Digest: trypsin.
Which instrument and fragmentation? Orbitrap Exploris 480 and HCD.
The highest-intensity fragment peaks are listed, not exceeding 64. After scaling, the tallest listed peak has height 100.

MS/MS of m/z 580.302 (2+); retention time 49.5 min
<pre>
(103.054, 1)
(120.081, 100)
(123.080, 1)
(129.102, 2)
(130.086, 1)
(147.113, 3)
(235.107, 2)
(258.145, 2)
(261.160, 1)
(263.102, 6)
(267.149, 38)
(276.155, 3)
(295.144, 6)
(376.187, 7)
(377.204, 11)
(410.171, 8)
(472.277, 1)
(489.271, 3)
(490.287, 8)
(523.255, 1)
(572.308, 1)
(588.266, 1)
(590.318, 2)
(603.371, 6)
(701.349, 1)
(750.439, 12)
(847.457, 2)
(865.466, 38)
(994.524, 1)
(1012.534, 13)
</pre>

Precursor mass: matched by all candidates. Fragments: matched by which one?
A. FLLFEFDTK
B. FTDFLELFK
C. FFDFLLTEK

Result: C, FFDFLLTEK. Matched b and y ion counts: 3 for A, 2 for B and 10 for C.

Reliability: almost certain, 99%
Ion assignments: 120.081: imm. F | 129.102: y1-H2O | 130.086: y1-NH3 | 147.113: y1 | 235.107: int. FD-CO | 258.145: y2-H2O | 261.160: int. FL | 263.102: int. FD | 267.149: a2 | 276.155: y2 | 295.144: b2 | 376.187: int. DFL | 377.204: y3 | 410.171: b3 | 472.277: y4-H2O | 489.271: int. DFLL | 490.287: y4 | 523.255: int. FDFL | 603.371: y5 | 750.439: y6 | 847.457: y7-H2O | 865.466: y7 | 994.524: y8-H2O | 1012.534: y8